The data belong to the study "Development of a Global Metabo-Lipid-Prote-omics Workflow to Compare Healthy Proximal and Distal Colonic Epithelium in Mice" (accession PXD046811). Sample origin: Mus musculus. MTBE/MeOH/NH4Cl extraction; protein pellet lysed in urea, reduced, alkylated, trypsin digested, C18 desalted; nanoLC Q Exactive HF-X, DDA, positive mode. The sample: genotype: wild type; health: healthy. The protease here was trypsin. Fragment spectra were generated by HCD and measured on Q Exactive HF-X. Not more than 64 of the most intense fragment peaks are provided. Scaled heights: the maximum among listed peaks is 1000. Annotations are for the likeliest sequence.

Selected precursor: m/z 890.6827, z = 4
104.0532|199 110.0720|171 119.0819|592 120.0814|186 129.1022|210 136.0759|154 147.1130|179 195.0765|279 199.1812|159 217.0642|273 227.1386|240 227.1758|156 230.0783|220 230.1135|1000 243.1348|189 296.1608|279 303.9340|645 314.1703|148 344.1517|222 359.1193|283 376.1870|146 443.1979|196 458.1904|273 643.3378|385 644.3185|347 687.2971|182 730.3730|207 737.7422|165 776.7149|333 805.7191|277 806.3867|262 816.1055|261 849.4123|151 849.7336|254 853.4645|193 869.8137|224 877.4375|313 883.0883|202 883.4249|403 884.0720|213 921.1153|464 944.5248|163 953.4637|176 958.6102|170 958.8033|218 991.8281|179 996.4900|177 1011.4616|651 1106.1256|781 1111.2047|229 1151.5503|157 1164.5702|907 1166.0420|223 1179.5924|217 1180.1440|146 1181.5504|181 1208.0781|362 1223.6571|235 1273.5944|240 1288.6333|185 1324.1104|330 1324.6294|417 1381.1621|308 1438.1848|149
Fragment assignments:
147.11	y1 +K
643.34	y6
730.37	y7 +S
877.44	y8 +F
644.32	y11++ +HC[Carbamidomethyl]L
1164.57	y20++
776.71	y20+++
1208.08	y21++ +S
805.72	y21+++
1273.59	y22++ +M
849.41	y22+++
1324.11	y23++ +T
883.09	y23+++
230.11	b2 +TQ
344.15	b3 +N
687.30	b6 +DEV
129.10	y1-H2O
806.39	y14-NH3++
996.49	b9-H2O
359.12	internal NDE
458.19	internal NDEV
104.05	Imm-M
110.07	Imm-H
120.08	Imm-F
883.42	y23+++ 13C
Ranking:
1) TQNDEVLLTMSPDEETKDLIHC[Carbamidomethyl]LFSPGENVK - highly likely
Modified residues: carbamidomethylation on C22; Bond coverage: 12 of 30; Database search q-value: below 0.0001; Source protein: 2-5A-dependent ribonuclease (Rnasel, Q05921); Organism: Mus musculus